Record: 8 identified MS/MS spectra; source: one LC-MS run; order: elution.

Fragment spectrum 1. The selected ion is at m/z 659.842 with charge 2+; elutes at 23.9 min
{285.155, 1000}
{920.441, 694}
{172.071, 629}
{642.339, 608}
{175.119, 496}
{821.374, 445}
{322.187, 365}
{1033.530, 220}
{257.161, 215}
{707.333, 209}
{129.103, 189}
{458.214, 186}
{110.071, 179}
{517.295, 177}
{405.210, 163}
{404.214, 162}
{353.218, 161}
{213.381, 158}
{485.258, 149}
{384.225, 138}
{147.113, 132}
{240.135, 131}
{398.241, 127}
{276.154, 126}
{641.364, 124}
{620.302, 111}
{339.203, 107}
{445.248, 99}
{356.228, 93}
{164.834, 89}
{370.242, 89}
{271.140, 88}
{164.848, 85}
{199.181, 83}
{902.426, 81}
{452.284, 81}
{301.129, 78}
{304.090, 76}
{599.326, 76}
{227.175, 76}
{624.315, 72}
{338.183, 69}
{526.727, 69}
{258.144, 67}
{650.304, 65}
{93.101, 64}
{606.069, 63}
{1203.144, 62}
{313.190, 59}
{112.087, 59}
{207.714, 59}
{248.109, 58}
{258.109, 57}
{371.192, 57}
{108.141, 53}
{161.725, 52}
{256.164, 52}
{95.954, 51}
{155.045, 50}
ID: GNLIVNSSQGGGSK isolated at M+1 (prob. 0.99)
Mods: none
Marked peaks: 129.103 -> y1-H2O | 147.113 -> y1 | 155.045 -> b2-NH3 | 172.071 -> b2 | 199.181 -> LI-CO internal | 227.175 -> LI internal | 257.161 -> a3 | 285.155 -> b3 | 370.242 -> a4 | 398.241 -> b4 | 405.210 -> y5 | 620.302 -> y7 | 707.333 -> y8 | 821.374 -> y9 | 902.426 -> y10-H2O | 920.441 -> y10 | 1033.530 -> y11

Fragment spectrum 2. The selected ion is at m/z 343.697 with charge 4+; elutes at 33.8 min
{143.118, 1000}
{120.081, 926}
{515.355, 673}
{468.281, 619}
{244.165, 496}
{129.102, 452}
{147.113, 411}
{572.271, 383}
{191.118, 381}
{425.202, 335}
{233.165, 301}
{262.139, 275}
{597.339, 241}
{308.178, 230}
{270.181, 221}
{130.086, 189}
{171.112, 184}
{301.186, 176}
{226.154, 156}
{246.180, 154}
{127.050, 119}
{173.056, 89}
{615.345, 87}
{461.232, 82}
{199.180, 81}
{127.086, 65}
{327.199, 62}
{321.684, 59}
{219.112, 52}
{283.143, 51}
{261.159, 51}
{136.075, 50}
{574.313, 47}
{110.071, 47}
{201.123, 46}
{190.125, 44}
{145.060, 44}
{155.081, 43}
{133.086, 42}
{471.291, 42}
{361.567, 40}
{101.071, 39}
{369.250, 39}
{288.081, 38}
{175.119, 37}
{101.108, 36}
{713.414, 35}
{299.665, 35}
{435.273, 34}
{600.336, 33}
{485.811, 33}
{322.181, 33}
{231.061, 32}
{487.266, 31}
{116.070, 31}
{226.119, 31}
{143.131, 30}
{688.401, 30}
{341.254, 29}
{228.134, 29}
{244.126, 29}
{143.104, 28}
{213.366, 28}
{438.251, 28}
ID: GDDLKKIEGIGPK isolated at M+2 (prob. 0.99)
Mods: none
Marked peaks: 101.108 -> immonium K | 129.102 -> y1-H2O | 130.086 -> y1-NH3 | 145.060 -> a2 | 147.113 -> y1 | 173.056 -> b2 | 226.154 -> y2-H2O | 244.165 -> y2 | 288.081 -> b3 | 301.186 -> y3 | 361.567 -> y10 3+ | 438.251 -> y12 3+ | 471.291 -> y5 | 600.336 -> y6 | 713.414 -> y7

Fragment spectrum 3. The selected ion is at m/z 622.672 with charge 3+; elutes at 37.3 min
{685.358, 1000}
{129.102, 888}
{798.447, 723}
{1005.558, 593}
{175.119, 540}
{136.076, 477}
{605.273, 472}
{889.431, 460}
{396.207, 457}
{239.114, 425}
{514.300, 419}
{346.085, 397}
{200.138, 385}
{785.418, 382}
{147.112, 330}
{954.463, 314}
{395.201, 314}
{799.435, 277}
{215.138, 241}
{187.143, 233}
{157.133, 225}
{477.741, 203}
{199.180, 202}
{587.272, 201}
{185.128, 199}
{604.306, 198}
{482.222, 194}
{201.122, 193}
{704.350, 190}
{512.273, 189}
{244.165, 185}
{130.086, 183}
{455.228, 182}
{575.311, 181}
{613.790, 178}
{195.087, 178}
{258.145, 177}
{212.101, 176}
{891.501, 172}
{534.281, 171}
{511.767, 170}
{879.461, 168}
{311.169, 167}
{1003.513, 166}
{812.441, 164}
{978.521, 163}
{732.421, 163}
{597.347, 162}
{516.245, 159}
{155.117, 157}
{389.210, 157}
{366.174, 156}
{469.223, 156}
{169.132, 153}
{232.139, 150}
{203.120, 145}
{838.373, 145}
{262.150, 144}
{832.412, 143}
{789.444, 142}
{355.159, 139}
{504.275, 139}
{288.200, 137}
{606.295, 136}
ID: AEHKAGFVNIIGNPNVGK isolated at M+1 (prob. 0.85)
Mods: none
Marked peaks: 129.102 -> y1-H2O | 130.086 -> y1-NH3 | 147.112 -> y1 | 311.169 -> PNV internal | 395.201 -> EHK internal | 469.223 -> b9-NH3 2+ | 477.741 -> b9 2+ | 514.300 -> y5 | 534.281 -> b10 2+ | 685.358 -> y7 | 798.447 -> y8 | 954.463 -> b9

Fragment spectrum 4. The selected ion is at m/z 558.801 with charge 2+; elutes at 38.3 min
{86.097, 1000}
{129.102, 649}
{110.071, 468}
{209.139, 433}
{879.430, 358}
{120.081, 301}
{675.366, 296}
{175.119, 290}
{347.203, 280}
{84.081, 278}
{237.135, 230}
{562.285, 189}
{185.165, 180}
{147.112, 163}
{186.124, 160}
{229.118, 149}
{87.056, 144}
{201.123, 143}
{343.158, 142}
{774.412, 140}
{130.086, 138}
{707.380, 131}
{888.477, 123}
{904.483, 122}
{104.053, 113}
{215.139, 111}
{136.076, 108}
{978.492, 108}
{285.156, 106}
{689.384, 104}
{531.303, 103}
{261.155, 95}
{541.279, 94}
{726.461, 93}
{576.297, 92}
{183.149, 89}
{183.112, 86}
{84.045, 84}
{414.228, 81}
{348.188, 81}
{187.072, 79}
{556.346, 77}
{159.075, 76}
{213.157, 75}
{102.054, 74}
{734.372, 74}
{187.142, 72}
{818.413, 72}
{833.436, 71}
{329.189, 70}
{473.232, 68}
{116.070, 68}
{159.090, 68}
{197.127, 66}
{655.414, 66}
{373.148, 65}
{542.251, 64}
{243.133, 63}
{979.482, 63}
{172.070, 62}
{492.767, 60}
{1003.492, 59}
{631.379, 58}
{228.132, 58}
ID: LDNVLAE[+14.0157]SNK (prob. 0.90)
Mods: methylation on E7
Marked peaks: 84.081 -> immonium K-NH3 | 86.097 -> immonium L/I | 87.056 -> immonium N | 129.102 -> y1-H2O | 130.086 -> y1-NH3 | 147.112 -> y1 | 201.123 -> a2 | 229.118 -> b2 | 261.155 -> y2 | 343.158 -> b3 | 348.188 -> y3 | 473.232 -> y4-H2O | 562.285 -> y5 | 675.366 -> y6 | 888.477 -> y8 | 1003.492 -> y9

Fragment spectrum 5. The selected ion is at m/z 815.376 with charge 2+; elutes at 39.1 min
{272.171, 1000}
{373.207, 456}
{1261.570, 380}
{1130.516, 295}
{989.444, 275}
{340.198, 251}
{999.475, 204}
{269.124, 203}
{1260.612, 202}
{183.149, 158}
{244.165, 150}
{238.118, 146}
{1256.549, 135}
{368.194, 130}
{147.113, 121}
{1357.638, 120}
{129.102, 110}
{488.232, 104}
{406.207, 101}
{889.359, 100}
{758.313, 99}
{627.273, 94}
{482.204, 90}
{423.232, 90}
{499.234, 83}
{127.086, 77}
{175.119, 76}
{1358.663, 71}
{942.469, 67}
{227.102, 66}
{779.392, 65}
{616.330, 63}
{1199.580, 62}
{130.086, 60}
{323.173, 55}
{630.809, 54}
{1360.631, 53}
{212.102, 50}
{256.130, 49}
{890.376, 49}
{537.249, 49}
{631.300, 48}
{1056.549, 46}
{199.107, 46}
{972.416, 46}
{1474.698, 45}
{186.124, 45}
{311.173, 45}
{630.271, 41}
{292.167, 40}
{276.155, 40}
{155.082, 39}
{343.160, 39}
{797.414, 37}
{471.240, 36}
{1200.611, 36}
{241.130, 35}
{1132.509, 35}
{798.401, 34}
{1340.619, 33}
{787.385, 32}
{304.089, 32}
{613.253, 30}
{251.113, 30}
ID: GPNVMMGYYKDPEK isolated at M+1 (prob. 0.99)
Mods: none
Marked peaks: 127.086 -> a2 | 129.102 -> y1-H2O | 130.086 -> y1-NH3 | 147.113 -> y1 | 155.082 -> b2 | 199.107 -> PE-CO internal | 212.102 -> PN internal | 227.102 -> PE internal | 241.130 -> a3 | 251.113 -> b3-H2O | 269.124 -> b3 | 276.155 -> y2 | 292.167 -> YK internal | 311.173 -> PNV internal | 340.198 -> a4 | 368.194 -> b4 | 373.207 -> y3 | 471.240 -> a5 | 482.204 -> b5-NH3 | 488.232 -> y4 | 499.234 -> b5 | 613.253 -> b6-NH3 | 616.330 -> y5 | 630.271 -> b6 | 779.392 -> y6 | 942.469 -> y7 | 999.475 -> y8 | 1130.516 -> y9 | 1256.549 -> b11 | 1261.570 -> y10 | 1360.631 -> y11

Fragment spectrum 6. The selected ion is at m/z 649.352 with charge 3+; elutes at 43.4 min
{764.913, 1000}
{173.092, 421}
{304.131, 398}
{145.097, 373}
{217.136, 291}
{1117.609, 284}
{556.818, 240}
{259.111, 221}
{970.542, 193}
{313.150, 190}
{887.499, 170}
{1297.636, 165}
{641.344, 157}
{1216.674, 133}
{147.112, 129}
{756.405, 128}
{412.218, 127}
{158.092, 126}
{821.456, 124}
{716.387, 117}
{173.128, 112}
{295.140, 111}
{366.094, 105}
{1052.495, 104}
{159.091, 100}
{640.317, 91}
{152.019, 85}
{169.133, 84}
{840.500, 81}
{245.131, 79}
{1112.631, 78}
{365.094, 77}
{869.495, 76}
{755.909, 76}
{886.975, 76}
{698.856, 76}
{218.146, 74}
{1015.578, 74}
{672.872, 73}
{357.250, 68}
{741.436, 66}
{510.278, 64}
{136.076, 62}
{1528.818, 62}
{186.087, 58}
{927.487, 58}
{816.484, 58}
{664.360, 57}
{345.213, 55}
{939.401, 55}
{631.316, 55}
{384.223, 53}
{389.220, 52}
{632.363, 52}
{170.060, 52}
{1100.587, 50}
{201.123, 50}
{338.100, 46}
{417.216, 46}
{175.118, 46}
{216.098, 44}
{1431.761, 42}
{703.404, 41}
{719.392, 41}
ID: TAMIPSQVFTQNNRPIK isolated at M+1 (prob. 0.99)
Mods: none
Marked peaks: 145.097 -> a2 | 147.112 -> y1 | 173.092 -> b2 | 216.098 -> SQ internal | 217.136 -> MI-CO internal | 245.131 -> MI internal | 295.140 -> PSQ-H2O internal | 304.131 -> b3 | 313.150 -> PSQ internal | 357.250 -> y3 | 389.220 -> a4 | 412.218 -> PSQV internal | 417.216 -> b4 | 664.360 -> y11-NH3 2+ | 672.872 -> y11 2+ | 716.387 -> y12 2+ | 741.436 -> y6 | 755.909 -> y13-H2O 2+ | 756.405 -> y13-NH3 2+ | 764.913 -> y13 2+ | 821.456 -> y14 2+ | 869.495 -> y7 | 886.975 -> y15 2+ | 970.542 -> y8 | 1100.587 -> y9-NH3 | 1117.609 -> y9 | 1216.674 -> y10 | 1431.761 -> y12 | 1528.818 -> y13

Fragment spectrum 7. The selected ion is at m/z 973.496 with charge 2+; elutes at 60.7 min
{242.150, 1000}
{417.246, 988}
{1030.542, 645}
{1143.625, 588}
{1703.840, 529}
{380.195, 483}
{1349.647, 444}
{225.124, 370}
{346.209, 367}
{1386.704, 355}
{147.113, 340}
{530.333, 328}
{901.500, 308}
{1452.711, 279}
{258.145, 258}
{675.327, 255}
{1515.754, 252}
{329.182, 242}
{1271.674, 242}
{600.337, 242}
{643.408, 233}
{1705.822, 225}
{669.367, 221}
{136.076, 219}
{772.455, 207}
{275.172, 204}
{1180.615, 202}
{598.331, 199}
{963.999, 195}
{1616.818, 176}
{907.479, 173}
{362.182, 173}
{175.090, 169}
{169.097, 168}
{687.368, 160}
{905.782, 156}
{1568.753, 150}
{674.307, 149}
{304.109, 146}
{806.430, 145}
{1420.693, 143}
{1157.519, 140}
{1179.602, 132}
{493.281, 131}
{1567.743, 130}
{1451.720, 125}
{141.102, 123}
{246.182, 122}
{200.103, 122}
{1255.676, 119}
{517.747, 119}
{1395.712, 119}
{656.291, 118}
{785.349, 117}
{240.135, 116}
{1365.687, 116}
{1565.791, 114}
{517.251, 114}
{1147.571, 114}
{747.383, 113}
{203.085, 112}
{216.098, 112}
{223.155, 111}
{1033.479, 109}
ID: LQSTEDQLEEELIAAQK isolated at M+1 (prob. 0.99)
Mods: none
Marked peaks: 147.113 -> y1 | 200.103 -> AQ internal | 216.098 -> QS internal | 225.124 -> b2-NH3 | 242.150 -> b2 | 258.145 -> y2-NH3 | 275.172 -> y2 | 329.182 -> b3 | 346.209 -> y3 | 417.246 -> y4 | 530.333 -> y5 | 643.408 -> y6 | 656.291 -> b6-H2O | 674.307 -> b6 | 772.455 -> y7 | 901.500 -> y8 | 963.999 -> prec-H2O 2+ | 1030.542 -> y9 | 1143.625 -> y10 | 1271.674 -> y11 | 1386.704 -> y12 | 1515.754 -> y13 | 1616.818 -> y14 | 1703.840 -> y15

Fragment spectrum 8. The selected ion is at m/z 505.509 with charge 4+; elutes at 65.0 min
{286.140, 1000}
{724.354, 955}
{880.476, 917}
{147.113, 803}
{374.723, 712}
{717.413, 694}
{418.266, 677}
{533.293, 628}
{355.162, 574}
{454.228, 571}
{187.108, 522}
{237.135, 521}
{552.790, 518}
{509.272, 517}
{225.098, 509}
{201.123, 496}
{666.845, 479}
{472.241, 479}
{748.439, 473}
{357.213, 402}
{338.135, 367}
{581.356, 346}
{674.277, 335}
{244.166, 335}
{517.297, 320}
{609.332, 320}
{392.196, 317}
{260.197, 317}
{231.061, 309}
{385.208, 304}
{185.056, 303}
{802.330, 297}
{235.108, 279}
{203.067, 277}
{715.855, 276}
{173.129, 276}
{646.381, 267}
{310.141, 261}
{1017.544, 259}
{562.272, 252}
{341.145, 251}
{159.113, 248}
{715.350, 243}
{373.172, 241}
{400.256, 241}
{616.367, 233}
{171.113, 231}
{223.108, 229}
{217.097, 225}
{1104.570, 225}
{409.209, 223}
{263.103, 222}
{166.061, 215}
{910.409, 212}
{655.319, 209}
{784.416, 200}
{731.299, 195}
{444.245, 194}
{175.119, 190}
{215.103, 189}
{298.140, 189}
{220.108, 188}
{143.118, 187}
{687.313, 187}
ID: LGDVSVDDLSHYAIDGTIK isolated at M+1 (prob. 0.99)
Mods: none
Marked peaks: 143.118 -> a2 | 147.113 -> y1 | 159.113 -> VS-CO internal | 171.113 -> b2 | 187.108 -> VS internal | 201.123 -> y4-NH3 2+ | 203.067 -> DD-CO internal | 215.103 -> DV internal | 225.098 -> SH internal | 231.061 -> DD internal | 235.108 -> YA internal | 260.197 -> y2 | 286.140 -> b3 | 357.213 -> a4 | 385.208 -> b4 | 400.256 -> y4-H2O | 418.266 -> y4 | 444.245 -> a5 | 454.228 -> b5-H2O | 472.241 -> b5 | 509.272 -> y9 2+ | 533.293 -> y5 | 552.790 -> y10 2+ | 609.332 -> y11 2+ | 646.381 -> y6 | 666.845 -> y12 2+ | 715.350 -> y13-H2O 2+ | 715.855 -> y13-H2O 2+ 13C | 717.413 -> y7 | 724.354 -> y13 2+ | 880.476 -> y8 | 1017.544 -> y9 | 1104.570 -> y10

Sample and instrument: The biological material was derived from Maribacter sp. MAR_2009_72. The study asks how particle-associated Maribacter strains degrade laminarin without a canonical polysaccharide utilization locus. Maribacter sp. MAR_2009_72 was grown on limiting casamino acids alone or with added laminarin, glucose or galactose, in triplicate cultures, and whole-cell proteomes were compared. For digestion, trypsin was used. Instrument and fragmentation method: Q Exactive HF, HCD.